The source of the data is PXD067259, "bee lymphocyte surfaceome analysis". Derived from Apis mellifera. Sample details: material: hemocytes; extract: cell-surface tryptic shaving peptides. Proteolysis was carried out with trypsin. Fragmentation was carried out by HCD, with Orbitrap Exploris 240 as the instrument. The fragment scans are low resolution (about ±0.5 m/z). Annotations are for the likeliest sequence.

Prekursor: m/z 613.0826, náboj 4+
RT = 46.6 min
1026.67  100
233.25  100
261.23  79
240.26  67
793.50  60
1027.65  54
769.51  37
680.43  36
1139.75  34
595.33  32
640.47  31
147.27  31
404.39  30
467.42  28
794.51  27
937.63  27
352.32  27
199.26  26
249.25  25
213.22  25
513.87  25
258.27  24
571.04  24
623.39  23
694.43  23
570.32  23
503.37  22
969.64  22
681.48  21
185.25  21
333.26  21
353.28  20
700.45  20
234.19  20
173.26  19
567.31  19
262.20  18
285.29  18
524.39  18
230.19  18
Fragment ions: 147.27 = y1 +K, 333.26 = y3 +SV, 404.39 = y4 +A, 503.37 = y5 +V, 640.47 = y6 +H, 769.51 = y7 +E, 969.64 = y9 +SI, 1026.67 = y10 +G, 513.87 = y10²⁺, 1139.75 = y11 +I, 570.32 = y11²⁺, 700.45 = y13²⁺ +PY, 467.42 = y13³⁺, 524.39 = y15³⁺ +GL, 258.27 = b3 +GSL, 793.50 = b8, 937.63 = b10 +SG, 623.39 = y6-NH3, 240.26 = b3-H2O, 230.19 = a3, 794.51 = b8 iso1, 1027.65 = y10 iso1
Top candidate: GSLIVDHASGLPYIGSIEHVASVK, 99%
Modifications: none
Chemical formula: C110H177N29O34
Theoretical neutral mass: 2448.3013 Da
Explained intensity: 57%
Cleavages seen: 14 of 23
Protein's organism: Apis mellifera
Measured neutral mass: 2448.301 Da